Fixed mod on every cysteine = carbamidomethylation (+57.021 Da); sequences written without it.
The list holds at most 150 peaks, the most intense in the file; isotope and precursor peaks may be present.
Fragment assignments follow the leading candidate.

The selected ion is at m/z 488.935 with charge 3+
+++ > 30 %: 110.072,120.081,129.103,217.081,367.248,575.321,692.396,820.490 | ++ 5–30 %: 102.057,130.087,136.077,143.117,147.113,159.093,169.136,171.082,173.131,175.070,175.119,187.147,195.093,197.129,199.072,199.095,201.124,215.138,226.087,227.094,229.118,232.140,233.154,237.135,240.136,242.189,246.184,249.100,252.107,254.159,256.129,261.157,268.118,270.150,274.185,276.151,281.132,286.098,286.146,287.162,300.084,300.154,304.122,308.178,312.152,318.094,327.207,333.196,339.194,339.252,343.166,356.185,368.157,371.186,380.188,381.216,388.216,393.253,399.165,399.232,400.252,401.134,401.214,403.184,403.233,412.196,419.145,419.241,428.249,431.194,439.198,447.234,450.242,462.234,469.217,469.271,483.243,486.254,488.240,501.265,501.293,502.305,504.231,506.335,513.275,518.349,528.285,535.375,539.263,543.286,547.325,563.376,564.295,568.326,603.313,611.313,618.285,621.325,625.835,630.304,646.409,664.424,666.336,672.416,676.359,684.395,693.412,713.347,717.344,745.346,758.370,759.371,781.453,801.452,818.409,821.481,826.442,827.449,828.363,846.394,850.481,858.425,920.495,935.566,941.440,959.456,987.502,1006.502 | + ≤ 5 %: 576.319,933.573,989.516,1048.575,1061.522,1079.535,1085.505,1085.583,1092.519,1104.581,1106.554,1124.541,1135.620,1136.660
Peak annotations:
  147.113 y1
  246.184 y2
  393.253 y3
  197.129 y3++
  506.335 y4
  692.396 y6
  820.490 y7
  933.573 y8
  1135.620 y10
  568.326 y10++
  625.835 y11++
  676.359 y12++
  215.138 b2
  959.456 b9
  129.103 y1-H2O
  130.087 y1-NH3
  312.152 b3-H2O
  941.440 b9-H2O
  187.147 a2
  300.084 internal-DSD-H2O
  300.154 internal-GEL
  318.094 internal-DSD
  428.249 internal-IKGE
  120.081 imm(F)
Plausible peptides:
  ITDSDIKGELFVK, probability 99%
PTMs: none; Monoisotopic mass: 1463.7872 Da; Explained intensity: 28%; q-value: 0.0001; Source protein: Izumo sperm-oocyte fusion 1 (IZUMO1, A0A5F9C4A8); Position in protein: 97-109; Organism: Oryctolagus cuniculus

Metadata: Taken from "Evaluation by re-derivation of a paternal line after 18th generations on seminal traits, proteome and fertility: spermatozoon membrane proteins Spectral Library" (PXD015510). Taxonomy: Oryctolagus cuniculus cuniculus. Pooled sperm membrane protein extracts resolved by 1D SDS-PAGE, 5 gel slices in-gel trypsin digested; nanoLC C18 30-min gradient on TripleTOF 5600, data-dependent acquisition for SWATH spectral library. Proteins were subjected to digestion with trypsin. MS used: TripleTOF 5600.